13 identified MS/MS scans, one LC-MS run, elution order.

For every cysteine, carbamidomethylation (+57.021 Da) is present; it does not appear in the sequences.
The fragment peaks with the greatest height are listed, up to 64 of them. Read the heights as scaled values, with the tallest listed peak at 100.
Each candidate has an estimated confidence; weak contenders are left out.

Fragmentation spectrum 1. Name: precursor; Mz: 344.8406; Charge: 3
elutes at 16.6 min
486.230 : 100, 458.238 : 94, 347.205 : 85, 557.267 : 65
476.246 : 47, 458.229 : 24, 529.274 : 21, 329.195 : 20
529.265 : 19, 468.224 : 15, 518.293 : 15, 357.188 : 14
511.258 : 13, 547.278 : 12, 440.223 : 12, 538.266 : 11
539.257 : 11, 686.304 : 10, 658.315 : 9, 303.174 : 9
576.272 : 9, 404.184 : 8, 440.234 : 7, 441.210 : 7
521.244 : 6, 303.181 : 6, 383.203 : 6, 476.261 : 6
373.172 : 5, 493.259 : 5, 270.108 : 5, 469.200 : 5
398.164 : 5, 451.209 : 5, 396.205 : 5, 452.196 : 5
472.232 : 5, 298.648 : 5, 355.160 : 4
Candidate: AREEAETAR
Confidence: probable
Chemical formula: C40H69N15O17
Calculated monoisotopic mass: 1031.4996 Da
Intensity explained: 73%
Observed mass: 1031.500 Da
Ion assignments:
486.230 : 100 b4, 458.238 : 94 y4-H2O, 347.205 : 85 y3, 557.267 : 65 b5
476.246 : 47 y4, 458.229 : 24 unknown, 529.274 : 21 y5-H2O, 329.195 : 20 a3
529.265 : 19 unknown, 468.224 : 15 b4-H2O, 518.293 : 15 unknown, 357.188 : 14 b3
511.258 : 13 unknown, 547.278 : 12 y5, 440.223 : 12 unknown, 538.266 : 11 unknown
539.257 : 11 b5-H2O, 686.304 : 10 b6, 658.315 : 9 y6-H2O, 303.174 : 9 unknown
576.272 : 9 unknown, 404.184 : 8 unknown, 440.234 : 7 unknown, 441.210 : 7 unknown
521.244 : 6 unknown, 303.181 : 6 unknown, 383.203 : 6 unknown, 476.261 : 6 unknown
373.172 : 5 int AETA, 493.259 : 5 unknown, 270.108 : 5 unknown, 469.200 : 5 b4-NH3
398.164 : 5 unknown, 451.209 : 5 unknown, 396.205 : 5 unknown, 452.196 : 5 unknown
472.232 : 5 y8-H2O++, 298.648 : 5 unknown, 355.160 : 4 unknown

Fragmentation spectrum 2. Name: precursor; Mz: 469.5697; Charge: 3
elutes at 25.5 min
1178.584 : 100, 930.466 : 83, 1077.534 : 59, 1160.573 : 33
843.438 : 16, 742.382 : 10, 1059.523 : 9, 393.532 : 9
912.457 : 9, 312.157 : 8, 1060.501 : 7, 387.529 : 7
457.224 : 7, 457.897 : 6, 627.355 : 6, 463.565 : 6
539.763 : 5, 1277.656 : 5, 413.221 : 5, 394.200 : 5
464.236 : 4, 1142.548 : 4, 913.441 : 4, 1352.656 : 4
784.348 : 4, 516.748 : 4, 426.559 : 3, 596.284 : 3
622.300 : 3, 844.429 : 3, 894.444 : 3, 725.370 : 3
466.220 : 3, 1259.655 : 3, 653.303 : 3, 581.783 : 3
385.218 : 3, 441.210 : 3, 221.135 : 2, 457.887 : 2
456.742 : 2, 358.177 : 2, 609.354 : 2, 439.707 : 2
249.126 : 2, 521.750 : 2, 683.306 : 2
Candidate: EVTFSTDKNHTK
Confidence: secure
Chemical formula: C60H95N17O22
Calculated monoisotopic mass: 1405.6838 Da
Intensity explained: 82%
Protein: Uncharacterized protein (A0A6M4B7C4)
Observed mass: 1405.687 Da
Ion assignments:
1178.584 : 100 y10, 930.466 : 83 y8, 1077.534 : 59 y9, 1160.573 : 33 y10-H2O
843.438 : 16 y7, 742.382 : 10 y6, 1059.523 : 9 y9-H2O, 393.532 : 9 y10+++
912.457 : 9 y8-H2O, 312.157 : 8 b3-H2O, 1060.501 : 7 y9-NH3, 387.529 : 7 unknown
457.224 : 7 y8-NH3++, 457.897 : 6 unknown, 627.355 : 6 y5, 463.565 : 6 p-H2O+++
539.763 : 5 unknown, 1277.656 : 5 y11, 413.221 : 5 y7-H2O++, 394.200 : 5 unknown
464.236 : 4 unknown, 1142.548 : 4 unknown, 913.441 : 4 y8-NH3, 1352.656 : 4 unknown
784.348 : 4 unknown, 516.748 : 4 unknown, 426.559 : 3 unknown, 596.284 : 3 unknown
622.300 : 3 unknown, 844.429 : 3 unknown, 894.444 : 3 unknown, 725.370 : 3 y6-NH3
466.220 : 3 unknown, 1259.655 : 3 y11-H2O, 653.303 : 3 unknown, 581.783 : 3 unknown
385.218 : 3 y3, 441.210 : 3 unknown, 221.135 : 2 unknown, 457.887 : 2 unknown
456.742 : 2 unknown, 358.177 : 2 unknown, 609.354 : 2 y5-H2O, 439.707 : 2 unknown
249.126 : 2 int TF, 521.750 : 2 unknown, 683.306 : 2 unknown

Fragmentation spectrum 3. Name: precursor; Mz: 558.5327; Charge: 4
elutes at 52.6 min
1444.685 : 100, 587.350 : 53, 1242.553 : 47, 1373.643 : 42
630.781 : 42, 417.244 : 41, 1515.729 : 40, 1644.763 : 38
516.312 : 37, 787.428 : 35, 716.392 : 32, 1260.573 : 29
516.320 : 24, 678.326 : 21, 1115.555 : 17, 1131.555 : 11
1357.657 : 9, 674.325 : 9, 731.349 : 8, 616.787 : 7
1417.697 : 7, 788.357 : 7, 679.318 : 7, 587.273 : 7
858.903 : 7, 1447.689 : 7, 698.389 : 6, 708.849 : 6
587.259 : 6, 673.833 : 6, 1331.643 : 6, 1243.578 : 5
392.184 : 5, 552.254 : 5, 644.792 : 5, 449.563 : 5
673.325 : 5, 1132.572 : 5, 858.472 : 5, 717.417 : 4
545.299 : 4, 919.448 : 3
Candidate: SPEPGERPHDASLAAEAVELR
Confidence: probable
Chemical formula: C94H151N29O34
Calculated monoisotopic mass: 2230.0978 Da
Intensity explained: 75%
Observed mass: 2230.102 Da
Ion assignments:
1444.685 : 100 b14, 587.350 : 53 y5, 1242.553 : 47 b12-H2O, 1373.643 : 42 b13
630.781 : 42 b12++, 417.244 : 41 y3, 1515.729 : 40 b15, 1644.763 : 38 b16
516.312 : 37 y4, 787.428 : 35 y7, 716.392 : 32 y6, 1260.573 : 29 b12
516.320 : 24 unknown, 678.326 : 21 b13-H2O++, 1115.555 : 17 unknown, 1131.555 : 11 unknown
1357.657 : 9 unknown, 674.325 : 9 unknown, 731.349 : 8 unknown, 616.787 : 7 unknown
1417.697 : 7 unknown, 788.357 : 7 unknown, 679.318 : 7 unknown, 587.273 : 7 b11++
858.903 : 7 unknown, 1447.689 : 7 unknown, 698.389 : 6 y6-H2O, 708.849 : 6 unknown
587.259 : 6 unknown, 673.833 : 6 unknown, 1331.643 : 6 unknown, 1243.578 : 5 unknown
392.184 : 5 unknown, 552.254 : 5 unknown, 644.792 : 5 unknown, 449.563 : 5 unknown
673.325 : 5 unknown, 1132.572 : 5 unknown, 858.472 : 5 y8, 717.417 : 4 unknown
545.299 : 4 unknown, 919.448 : 3 unknown

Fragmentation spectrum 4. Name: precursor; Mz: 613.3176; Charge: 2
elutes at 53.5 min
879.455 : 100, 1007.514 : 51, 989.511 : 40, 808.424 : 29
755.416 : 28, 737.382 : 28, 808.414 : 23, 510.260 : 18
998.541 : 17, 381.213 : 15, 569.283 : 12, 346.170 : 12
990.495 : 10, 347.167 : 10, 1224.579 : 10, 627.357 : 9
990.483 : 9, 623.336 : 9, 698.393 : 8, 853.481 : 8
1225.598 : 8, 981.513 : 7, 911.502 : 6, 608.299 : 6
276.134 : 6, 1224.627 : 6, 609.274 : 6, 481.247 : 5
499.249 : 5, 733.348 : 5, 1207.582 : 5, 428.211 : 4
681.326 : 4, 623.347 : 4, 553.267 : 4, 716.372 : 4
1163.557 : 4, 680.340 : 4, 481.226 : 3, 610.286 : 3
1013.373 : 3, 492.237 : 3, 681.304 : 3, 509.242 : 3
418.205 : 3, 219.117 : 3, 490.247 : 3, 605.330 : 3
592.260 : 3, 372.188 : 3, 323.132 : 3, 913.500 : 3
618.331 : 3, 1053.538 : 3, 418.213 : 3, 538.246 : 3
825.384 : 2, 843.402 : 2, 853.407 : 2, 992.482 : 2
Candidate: AFQAANLEAYK
Confidence: secure
Chemical formula: C56H84N14O17
Calculated monoisotopic mass: 1224.6139 Da
Intensity explained: 58%
Observed mass: 1224.621 Da
Ion assignments:
879.455 : 100 y8, 1007.514 : 51 y9, 989.511 : 40 y9-H2O, 808.424 : 29 y7
755.416 : 28 unknown, 737.382 : 28 y6, 808.414 : 23 unknown, 510.260 : 18 y4
998.541 : 17 unknown, 381.213 : 15 y3, 569.283 : 12 y10-NH3++, 346.170 : 12 unknown
990.495 : 10 unknown, 347.167 : 10 b3, 1224.579 : 10 unknown, 627.357 : 9 unknown
990.483 : 9 y9-NH3, 623.336 : 9 y5, 698.393 : 8 unknown, 853.481 : 8 unknown
1225.598 : 8 unknown, 981.513 : 7 unknown, 911.502 : 6 unknown, 608.299 : 6 unknown
276.134 : 6 int FQ, 1224.627 : 6 unknown, 609.274 : 6 unknown, 481.247 : 5 unknown
499.249 : 5 unknown, 733.348 : 5 unknown, 1207.582 : 5 unknown, 428.211 : 4 int ANLE
681.326 : 4 unknown, 623.347 : 4 unknown, 553.267 : 4 unknown, 716.372 : 4 b7
1163.557 : 4 unknown, 680.340 : 4 unknown, 481.226 : 3 unknown, 610.286 : 3 unknown
1013.373 : 3 unknown, 492.237 : 3 y4-H2O, 681.304 : 3 unknown, 509.242 : 3 unknown
418.205 : 3 b4, 219.117 : 3 b2, 490.247 : 3 unknown, 605.330 : 3 y5-H2O
592.260 : 3 unknown, 372.188 : 3 unknown, 323.132 : 3 unknown, 913.500 : 3 unknown
618.331 : 3 unknown, 1053.538 : 3 unknown, 418.213 : 3 unknown, 538.246 : 3 unknown
825.384 : 2 unknown, 843.402 : 2 unknown, 853.407 : 2 unknown, 992.482 : 2 unknown

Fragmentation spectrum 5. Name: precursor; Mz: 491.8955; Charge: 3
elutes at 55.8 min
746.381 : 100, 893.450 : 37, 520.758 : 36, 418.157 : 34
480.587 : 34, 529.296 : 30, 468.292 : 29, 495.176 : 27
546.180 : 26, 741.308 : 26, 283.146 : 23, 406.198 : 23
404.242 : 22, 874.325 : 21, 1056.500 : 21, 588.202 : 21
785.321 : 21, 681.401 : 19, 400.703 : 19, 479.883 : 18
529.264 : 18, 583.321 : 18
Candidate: SNDTYFYDLAHK
Confidence: probable
Chemical formula: C67H92N16O22
Calculated monoisotopic mass: 1472.6572 Da
Intensity explained: 38%
Observed mass: 1472.665 Da
Ion assignments:
746.381 : 100 y6, 893.450 : 37 y7, 520.758 : 36 unknown, 418.157 : 34 b4
480.587 : 34 unknown, 529.296 : 30 unknown, 468.292 : 29 y4, 495.176 : 27 unknown
546.180 : 26 unknown, 741.308 : 26 unknown, 283.146 : 23 unknown, 406.198 : 23 unknown
404.242 : 22 unknown, 874.325 : 21 b7-NH3, 1056.500 : 21 unknown, 588.202 : 21 unknown
785.321 : 21 unknown, 681.401 : 19 unknown, 400.703 : 19 unknown, 479.883 : 18 unknown
529.264 : 18 unknown, 583.321 : 18 y5

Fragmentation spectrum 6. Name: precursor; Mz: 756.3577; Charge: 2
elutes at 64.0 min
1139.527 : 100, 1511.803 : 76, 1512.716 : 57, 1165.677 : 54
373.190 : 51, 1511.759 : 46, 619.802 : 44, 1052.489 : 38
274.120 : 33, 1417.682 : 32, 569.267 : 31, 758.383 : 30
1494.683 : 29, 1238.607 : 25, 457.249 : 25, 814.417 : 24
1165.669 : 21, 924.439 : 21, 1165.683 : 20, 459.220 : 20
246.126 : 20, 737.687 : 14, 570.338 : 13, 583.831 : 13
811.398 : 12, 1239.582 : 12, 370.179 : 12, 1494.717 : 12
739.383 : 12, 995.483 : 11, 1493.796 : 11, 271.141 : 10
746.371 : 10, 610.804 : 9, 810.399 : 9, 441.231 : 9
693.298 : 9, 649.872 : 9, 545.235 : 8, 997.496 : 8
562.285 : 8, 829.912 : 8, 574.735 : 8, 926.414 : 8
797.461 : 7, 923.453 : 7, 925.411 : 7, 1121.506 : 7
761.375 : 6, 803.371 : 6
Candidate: SWVSGANTFCVQR
Confidence: secure
Chemical formula: C65H98N20O20S
Calculated monoisotopic mass: 1510.6987 Da
Intensity explained: 36%
Protein: Tail fiber protein (A0A6M4B7C7)
Observed mass: 1510.701 Da
Ion assignments:
1139.527 : 100 y10, 1511.803 : 76 unknown, 1512.716 : 57 unknown, 1165.677 : 54 unknown
373.190 : 51 b3, 1511.759 : 46 unknown, 619.802 : 44 y11++, 1052.489 : 38 y9
274.120 : 33 b2, 1417.682 : 32 unknown, 569.267 : 31 unknown, 758.383 : 30 unknown
1494.683 : 29 unknown, 1238.607 : 25 y11, 457.249 : 25 unknown, 814.417 : 24 unknown
1165.669 : 21 unknown, 924.439 : 21 y7, 1165.683 : 20 unknown, 459.220 : 20 unknown
246.126 : 20 a2, 737.687 : 14 unknown, 570.338 : 13 unknown, 583.831 : 13 unknown
811.398 : 12 unknown, 1239.582 : 12 unknown, 370.179 : 12 unknown, 1494.717 : 12 unknown
739.383 : 12 unknown, 995.483 : 11 y8, 1493.796 : 11 unknown, 271.141 : 10 unknown
746.371 : 10 unknown, 610.804 : 9 y11-H2O++, 810.399 : 9 y6, 441.231 : 9 unknown
693.298 : 9 unknown, 649.872 : 9 unknown, 545.235 : 8 unknown, 997.496 : 8 unknown
562.285 : 8 y4, 829.912 : 8 unknown, 574.735 : 8 unknown, 926.414 : 8 unknown
797.461 : 7 unknown, 923.453 : 7 unknown, 925.411 : 7 unknown, 1121.506 : 7 y10-H2O
761.375 : 6 unknown, 803.371 : 6 b8

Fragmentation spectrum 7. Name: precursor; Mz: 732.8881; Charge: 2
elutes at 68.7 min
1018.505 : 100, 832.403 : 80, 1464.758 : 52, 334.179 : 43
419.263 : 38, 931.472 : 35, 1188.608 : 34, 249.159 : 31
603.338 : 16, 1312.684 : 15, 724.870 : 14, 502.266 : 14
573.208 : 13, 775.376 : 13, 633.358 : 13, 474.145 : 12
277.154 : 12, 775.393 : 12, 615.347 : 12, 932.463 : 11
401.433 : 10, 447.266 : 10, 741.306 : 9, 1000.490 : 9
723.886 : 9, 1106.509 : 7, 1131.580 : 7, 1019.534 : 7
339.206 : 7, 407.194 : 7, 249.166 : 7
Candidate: YIGISVGGDEDVLK
Confidence: secure
Chemical formula: C65H105N15O23
Calculated monoisotopic mass: 1463.7508 Da
Intensity explained: 79%
Observed mass: 1463.762 Da
Ion assignments:
1018.505 : 100 y10, 832.403 : 80 y8, 1464.758 : 52 p, 334.179 : 43 b3
419.263 : 38 a4, 931.472 : 35 y9, 1188.608 : 34 y12, 249.159 : 31 a2
603.338 : 16 y5, 1312.684 : 15 unknown, 724.870 : 14 unknown, 502.266 : 14 unknown
573.208 : 13 unknown, 775.376 : 13 y7, 633.358 : 13 b6, 474.145 : 12 unknown
277.154 : 12 b2, 775.393 : 12 unknown, 615.347 : 12 b6-H2O, 932.463 : 11 unknown
401.433 : 10 unknown, 447.266 : 10 b4, 741.306 : 9 unknown, 1000.490 : 9 y10-H2O
723.886 : 9 p-H2O++, 1106.509 : 7 b11, 1131.580 : 7 y11, 1019.534 : 7 unknown
339.206 : 7 unknown, 407.194 : 7 unknown, 249.166 : 7 unknown

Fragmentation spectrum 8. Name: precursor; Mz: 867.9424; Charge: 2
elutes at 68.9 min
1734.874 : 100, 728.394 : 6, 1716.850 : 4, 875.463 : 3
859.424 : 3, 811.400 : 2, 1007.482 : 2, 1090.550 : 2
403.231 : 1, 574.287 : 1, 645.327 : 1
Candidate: LPTFDASQFPEVQQK
Confidence: probable
Chemical formula: C79H119N19O25
Calculated monoisotopic mass: 1733.8625 Da
Intensity explained: 97%
Observed mass: 1733.870 Da
Ion assignments:
1734.874 : 100 p, 728.394 : 6 y6, 1716.850 : 4 unknown, 875.463 : 3 y7
859.424 : 3 p-NH3++, 811.400 : 2 y14++, 1007.482 : 2 b9, 1090.550 : 2 y9
403.231 : 1 y3, 574.287 : 1 b5, 645.327 : 1 b6

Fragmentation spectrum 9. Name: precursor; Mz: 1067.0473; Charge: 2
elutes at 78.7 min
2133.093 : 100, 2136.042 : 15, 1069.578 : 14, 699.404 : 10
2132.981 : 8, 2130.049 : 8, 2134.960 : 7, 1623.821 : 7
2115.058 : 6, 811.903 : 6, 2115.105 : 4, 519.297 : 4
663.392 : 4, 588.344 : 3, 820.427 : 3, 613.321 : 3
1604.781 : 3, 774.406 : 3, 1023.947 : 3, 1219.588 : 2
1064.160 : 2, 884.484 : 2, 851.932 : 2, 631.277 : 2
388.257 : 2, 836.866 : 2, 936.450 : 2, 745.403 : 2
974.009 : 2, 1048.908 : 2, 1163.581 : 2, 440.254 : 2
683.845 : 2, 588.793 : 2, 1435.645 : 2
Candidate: VSASIAGLSQGVQDTAEMIQK
Confidence: probable
Chemical formula: C89H153N25O33S
Calculated monoisotopic mass: 2132.0783 Da
Intensity explained: 53%
Observed mass: 2132.080 Da
Ion assignments:
2133.093 : 100 p, 2136.042 : 15 unknown, 1069.578 : 14 unknown, 699.404 : 10 b8
2132.981 : 8 unknown, 2130.049 : 8 unknown, 2134.960 : 7 unknown, 1623.821 : 7 unknown
2115.058 : 6 unknown, 811.903 : 6 unknown, 2115.105 : 4 unknown, 519.297 : 4 y4
663.392 : 4 unknown, 588.344 : 3 unknown, 820.427 : 3 y7, 613.321 : 3 unknown
1604.781 : 3 y15, 774.406 : 3 unknown, 1023.947 : 3 unknown, 1219.588 : 2 y11
1064.160 : 2 unknown, 884.484 : 2 unknown, 851.932 : 2 unknown, 631.277 : 2 unknown
388.257 : 2 y3, 836.866 : 2 unknown, 936.450 : 2 unknown, 745.403 : 2 unknown
974.009 : 2 y19++, 1048.908 : 2 unknown, 1163.581 : 2 unknown, 440.254 : 2 b5-H2O
683.845 : 2 unknown, 588.793 : 2 unknown, 1435.645 : 2 unknown

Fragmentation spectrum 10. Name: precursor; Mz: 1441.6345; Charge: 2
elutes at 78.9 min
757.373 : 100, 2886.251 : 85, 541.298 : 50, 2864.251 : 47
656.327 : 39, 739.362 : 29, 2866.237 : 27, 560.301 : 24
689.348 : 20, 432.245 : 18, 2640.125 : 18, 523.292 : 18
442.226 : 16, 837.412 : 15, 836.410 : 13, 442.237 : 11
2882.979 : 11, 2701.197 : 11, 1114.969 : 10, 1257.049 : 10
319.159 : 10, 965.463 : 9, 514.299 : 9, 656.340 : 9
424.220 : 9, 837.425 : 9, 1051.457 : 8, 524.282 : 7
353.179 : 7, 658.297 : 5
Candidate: EIQAVDTPSYDEDSGFYEFEQLDGK
Confidence: probable
Chemical formula: C127H180N28O49
Calculated monoisotopic mass: 2881.2454 Da
Intensity explained: 60%
Observed mass: 2881.254 Da
Ion assignments:
757.373 : 100 b7, 2886.251 : 85 unknown, 541.298 : 50 b5, 2864.251 : 47 unknown
656.327 : 39 b6, 739.362 : 29 b7-H2O, 2866.237 : 27 unknown, 560.301 : 24 y5
689.348 : 20 y6, 432.245 : 18 y4, 2640.125 : 18 y23, 523.292 : 18 b5-H2O
442.226 : 16 b4, 837.412 : 15 b8-NH3, 836.410 : 13 y7, 442.237 : 11 unknown
2882.979 : 11 unknown, 2701.197 : 11 unknown, 1114.969 : 10 unknown, 1257.049 : 10 unknown
319.159 : 10 y3, 965.463 : 9 y8, 514.299 : 9 unknown, 656.340 : 9 unknown
424.220 : 9 b4-H2O, 837.425 : 9 unknown, 1051.457 : 8 unknown, 524.282 : 7 unknown
353.179 : 7 b3-H2O, 658.297 : 5 unknown

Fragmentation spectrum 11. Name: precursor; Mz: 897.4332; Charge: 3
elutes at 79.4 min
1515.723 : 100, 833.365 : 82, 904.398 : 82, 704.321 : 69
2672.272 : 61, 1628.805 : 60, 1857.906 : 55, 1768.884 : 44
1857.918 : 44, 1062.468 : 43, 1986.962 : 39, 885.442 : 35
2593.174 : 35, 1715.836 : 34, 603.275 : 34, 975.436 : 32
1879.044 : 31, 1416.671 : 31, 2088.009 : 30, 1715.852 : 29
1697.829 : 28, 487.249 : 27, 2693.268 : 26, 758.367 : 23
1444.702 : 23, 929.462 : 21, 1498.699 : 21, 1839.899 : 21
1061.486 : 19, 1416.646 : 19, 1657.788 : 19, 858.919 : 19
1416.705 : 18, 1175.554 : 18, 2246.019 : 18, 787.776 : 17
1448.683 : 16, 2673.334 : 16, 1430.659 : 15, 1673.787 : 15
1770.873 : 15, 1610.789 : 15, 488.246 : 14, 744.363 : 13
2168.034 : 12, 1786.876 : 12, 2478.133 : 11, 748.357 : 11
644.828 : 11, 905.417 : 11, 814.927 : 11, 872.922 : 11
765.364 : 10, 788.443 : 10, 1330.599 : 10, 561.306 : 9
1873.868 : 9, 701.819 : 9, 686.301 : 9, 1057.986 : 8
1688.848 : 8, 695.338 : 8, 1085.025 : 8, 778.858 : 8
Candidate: VLNGQGDTHFDFLALSAAETDPDTR
Confidence: probable
Chemical formula: C116H176N32O42
Calculated monoisotopic mass: 2689.2620 Da
Intensity explained: 57%
Observed mass: 2689.278 Da
Ion assignments:
1515.723 : 100 b14, 833.365 : 82 y7, 904.398 : 82 y8, 704.321 : 69 y6
2672.272 : 61 unknown, 1628.805 : 60 b15, 1857.906 : 55 unknown, 1768.884 : 44 b17-H2O
1857.918 : 44 b18, 1062.468 : 43 y10, 1986.962 : 39 b19, 885.442 : 35 unknown
2593.174 : 35 unknown, 1715.836 : 34 b16, 603.275 : 34 y5, 975.436 : 32 y9
1879.044 : 31 unknown, 1416.671 : 31 unknown, 2088.009 : 30 b20, 1715.852 : 29 unknown
1697.829 : 28 b16-H2O, 487.249 : 27 unknown, 2693.268 : 26 unknown, 758.367 : 23 b14++
1444.702 : 23 b13, 929.462 : 21 b18++, 1498.699 : 21 b14-NH3, 1839.899 : 21 b18-H2O
1061.486 : 19 y19++, 1416.646 : 19 unknown, 1657.788 : 19 unknown, 858.919 : 19 unknown
1416.705 : 18 unknown, 1175.554 : 18 y11, 2246.019 : 18 unknown, 787.776 : 17 unknown
1448.683 : 16 unknown, 2673.334 : 16 unknown, 1430.659 : 15 unknown, 1673.787 : 15 unknown
1770.873 : 15 unknown, 1610.789 : 15 b15-H2O, 488.246 : 14 y4, 744.363 : 13 unknown
2168.034 : 12 unknown, 1786.876 : 12 b17, 2478.133 : 11 y23, 748.357 : 11 unknown
644.828 : 11 unknown, 905.417 : 11 b9-NH3, 814.927 : 11 unknown, 872.922 : 11 unknown
765.364 : 10 unknown, 788.443 : 10 unknown, 1330.599 : 10 unknown, 561.306 : 9 unknown
1873.868 : 9 unknown, 701.819 : 9 unknown, 686.301 : 9 unknown, 1057.986 : 8 unknown
1688.848 : 8 unknown, 695.338 : 8 unknown, 1085.025 : 8 unknown, 778.858 : 8 unknown

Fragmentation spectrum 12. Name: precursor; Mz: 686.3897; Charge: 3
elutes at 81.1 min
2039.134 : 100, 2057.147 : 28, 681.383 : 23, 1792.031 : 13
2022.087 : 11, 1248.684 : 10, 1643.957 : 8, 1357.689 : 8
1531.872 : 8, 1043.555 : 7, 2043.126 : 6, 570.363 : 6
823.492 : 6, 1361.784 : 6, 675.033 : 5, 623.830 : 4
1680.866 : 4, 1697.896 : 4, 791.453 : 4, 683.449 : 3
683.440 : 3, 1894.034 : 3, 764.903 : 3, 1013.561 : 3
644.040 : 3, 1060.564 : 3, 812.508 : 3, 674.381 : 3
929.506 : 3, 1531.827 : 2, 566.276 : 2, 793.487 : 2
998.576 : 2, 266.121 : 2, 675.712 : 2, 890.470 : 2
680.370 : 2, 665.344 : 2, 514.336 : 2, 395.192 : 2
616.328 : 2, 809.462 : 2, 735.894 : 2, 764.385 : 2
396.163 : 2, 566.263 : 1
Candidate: QHFLGLIHNWQIGPGVLK
Confidence: probable
Chemical formula: C98H149N27O22
Calculated monoisotopic mass: 2056.1370 Da
Intensity explained: 46%
Observed mass: 2056.147 Da
Ion assignments:
2039.134 : 100 unknown, 2057.147 : 28 p, 681.383 : 23 y12++, 1792.031 : 13 y16
2022.087 : 11 unknown, 1248.684 : 10 y11, 1643.957 : 8 unknown, 1357.689 : 8 b11-NH3
1531.872 : 8 y14, 1043.555 : 7 b9-NH3, 2043.126 : 6 unknown, 570.363 : 6 y6
823.492 : 6 unknown, 1361.784 : 6 y12, 675.033 : 5 unknown, 623.830 : 4 b10++
1680.866 : 4 b15-H2O, 1697.896 : 4 unknown, 791.453 : 4 b7-H2O, 683.449 : 3 y7
683.440 : 3 unknown, 1894.034 : 3 b17-NH3, 764.903 : 3 unknown, 1013.561 : 3 unknown
644.040 : 3 unknown, 1060.564 : 3 b9, 812.508 : 3 unknown, 674.381 : 3 unknown
929.506 : 3 b8-NH3, 1531.827 : 2 unknown, 566.276 : 2 b5-NH3, 793.487 : 2 unknown
998.576 : 2 unknown, 266.121 : 2 b2, 675.712 : 2 unknown, 890.470 : 2 b16-H2O++
680.370 : 2 p-H2O+++, 665.344 : 2 unknown, 514.336 : 2 unknown, 395.192 : 2 unknown
616.328 : 2 y11-NH3++, 809.462 : 2 b7, 735.894 : 2 b12-NH3++, 764.385 : 2 b13-NH3++
396.163 : 2 b3-NH3, 566.263 : 1 unknown

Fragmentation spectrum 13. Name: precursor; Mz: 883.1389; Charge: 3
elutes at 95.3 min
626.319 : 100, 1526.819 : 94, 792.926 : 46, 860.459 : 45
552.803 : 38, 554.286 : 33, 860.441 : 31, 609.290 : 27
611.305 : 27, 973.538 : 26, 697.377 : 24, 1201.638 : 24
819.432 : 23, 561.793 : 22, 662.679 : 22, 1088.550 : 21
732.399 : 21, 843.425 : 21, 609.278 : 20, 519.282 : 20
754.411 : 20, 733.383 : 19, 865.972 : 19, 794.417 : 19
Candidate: QPATEVPLEVGPLDLDLQNVDSLGK
Confidence: probable
Chemical formula: C116H191N29O41
Calculated monoisotopic mass: 2646.3752 Da
Intensity explained: 58%
Observed mass: 2646.395 Da
Ion assignments:
626.319 : 100 b6, 1526.819 : 94 y14, 792.926 : 46 unknown, 860.459 : 45 unknown
552.803 : 38 unknown, 554.286 : 33 int PLDLD, 860.441 : 31 y8, 609.290 : 27 b6-NH3
611.305 : 27 unknown, 973.538 : 26 y9, 697.377 : 24 unknown, 1201.638 : 24 y11
819.432 : 23 b8-NH3, 561.793 : 22 unknown, 662.679 : 22 unknown, 1088.550 : 21 y10
732.399 : 21 y7, 843.425 : 21 y8-NH3, 609.278 : 20 unknown, 519.282 : 20 y5
754.411 : 20 unknown, 733.383 : 19 unknown, 865.972 : 19 unknown, 794.417 : 19 unknown

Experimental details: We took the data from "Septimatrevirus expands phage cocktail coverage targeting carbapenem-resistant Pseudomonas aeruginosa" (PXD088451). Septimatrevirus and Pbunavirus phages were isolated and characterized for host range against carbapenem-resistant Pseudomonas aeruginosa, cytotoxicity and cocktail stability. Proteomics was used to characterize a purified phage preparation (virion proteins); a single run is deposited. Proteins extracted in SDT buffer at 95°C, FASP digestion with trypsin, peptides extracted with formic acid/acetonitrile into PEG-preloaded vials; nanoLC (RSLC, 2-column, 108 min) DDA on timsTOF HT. The digestion used trypsin. The data come from timsTOF HT.